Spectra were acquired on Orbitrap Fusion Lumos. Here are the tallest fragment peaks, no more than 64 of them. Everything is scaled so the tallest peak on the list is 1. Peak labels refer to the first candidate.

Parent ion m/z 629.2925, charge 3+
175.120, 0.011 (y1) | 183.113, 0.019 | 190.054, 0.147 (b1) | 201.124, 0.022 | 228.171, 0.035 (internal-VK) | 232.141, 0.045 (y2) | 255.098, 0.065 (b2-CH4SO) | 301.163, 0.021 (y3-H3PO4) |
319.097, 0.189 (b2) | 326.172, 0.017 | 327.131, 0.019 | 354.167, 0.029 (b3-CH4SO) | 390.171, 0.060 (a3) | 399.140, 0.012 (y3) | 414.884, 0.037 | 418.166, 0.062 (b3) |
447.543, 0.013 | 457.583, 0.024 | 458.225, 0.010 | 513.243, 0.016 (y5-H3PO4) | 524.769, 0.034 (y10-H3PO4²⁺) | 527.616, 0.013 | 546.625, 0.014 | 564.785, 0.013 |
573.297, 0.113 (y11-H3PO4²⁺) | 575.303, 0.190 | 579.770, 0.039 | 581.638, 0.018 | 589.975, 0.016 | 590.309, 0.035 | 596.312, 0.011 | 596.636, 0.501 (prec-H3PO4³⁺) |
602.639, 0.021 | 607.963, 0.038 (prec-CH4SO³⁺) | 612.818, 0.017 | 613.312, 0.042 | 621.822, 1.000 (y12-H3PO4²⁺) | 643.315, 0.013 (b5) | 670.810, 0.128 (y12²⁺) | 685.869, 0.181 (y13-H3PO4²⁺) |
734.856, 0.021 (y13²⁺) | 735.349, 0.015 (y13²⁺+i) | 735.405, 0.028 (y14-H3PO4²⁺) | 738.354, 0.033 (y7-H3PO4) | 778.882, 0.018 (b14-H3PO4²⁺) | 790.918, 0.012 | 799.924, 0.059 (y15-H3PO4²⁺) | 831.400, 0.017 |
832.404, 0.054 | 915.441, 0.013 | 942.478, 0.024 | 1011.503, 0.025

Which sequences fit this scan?
(ac)-M(ox)EVKPPPGRPQPDS(ph)GR, probability 0.99

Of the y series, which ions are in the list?
y1, y2, y3, y12 and y13.

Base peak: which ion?
m/z 621.822 is labelled y12-H3PO4²⁺, which refers to the last 12 residues (PPPGRPQPDSGR), charge 2+ after loss of phosphoric acid.